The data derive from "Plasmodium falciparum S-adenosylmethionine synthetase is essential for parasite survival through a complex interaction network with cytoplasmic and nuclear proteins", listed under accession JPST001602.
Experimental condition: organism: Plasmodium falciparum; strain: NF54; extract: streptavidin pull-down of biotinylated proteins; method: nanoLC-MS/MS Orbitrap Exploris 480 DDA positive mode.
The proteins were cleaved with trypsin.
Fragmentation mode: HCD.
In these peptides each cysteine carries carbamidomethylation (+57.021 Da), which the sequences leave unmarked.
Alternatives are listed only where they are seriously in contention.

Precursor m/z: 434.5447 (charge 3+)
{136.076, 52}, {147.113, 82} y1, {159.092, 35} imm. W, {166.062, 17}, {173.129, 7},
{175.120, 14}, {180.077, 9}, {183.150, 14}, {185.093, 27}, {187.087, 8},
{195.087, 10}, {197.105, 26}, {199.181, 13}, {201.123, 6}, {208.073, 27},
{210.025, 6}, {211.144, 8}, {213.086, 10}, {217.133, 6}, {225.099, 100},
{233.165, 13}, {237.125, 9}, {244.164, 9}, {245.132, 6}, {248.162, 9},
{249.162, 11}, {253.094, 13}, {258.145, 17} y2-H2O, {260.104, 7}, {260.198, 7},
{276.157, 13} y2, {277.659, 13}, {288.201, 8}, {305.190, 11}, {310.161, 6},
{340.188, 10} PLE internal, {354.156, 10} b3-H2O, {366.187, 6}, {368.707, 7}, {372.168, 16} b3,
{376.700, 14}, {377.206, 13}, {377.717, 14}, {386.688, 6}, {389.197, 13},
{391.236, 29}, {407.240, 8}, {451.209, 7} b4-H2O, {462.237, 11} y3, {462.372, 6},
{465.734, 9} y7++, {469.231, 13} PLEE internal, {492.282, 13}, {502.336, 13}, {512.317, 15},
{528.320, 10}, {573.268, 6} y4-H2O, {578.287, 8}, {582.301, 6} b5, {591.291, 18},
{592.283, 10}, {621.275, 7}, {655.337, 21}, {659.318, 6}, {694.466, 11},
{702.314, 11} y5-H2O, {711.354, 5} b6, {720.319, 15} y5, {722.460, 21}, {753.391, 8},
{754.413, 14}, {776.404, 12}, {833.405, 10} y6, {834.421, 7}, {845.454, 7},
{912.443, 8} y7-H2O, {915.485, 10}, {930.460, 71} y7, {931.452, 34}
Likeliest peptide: FSHPLEEWEK
Certainty: near certain
Mods: none
Molecular formula: C61H84N14O18
Calculated monoisotopic mass: 1300.6088 Da
Error: +2.7 ppm
Intensity explained: 30%
Order not fixed by the main ion series: F1-H3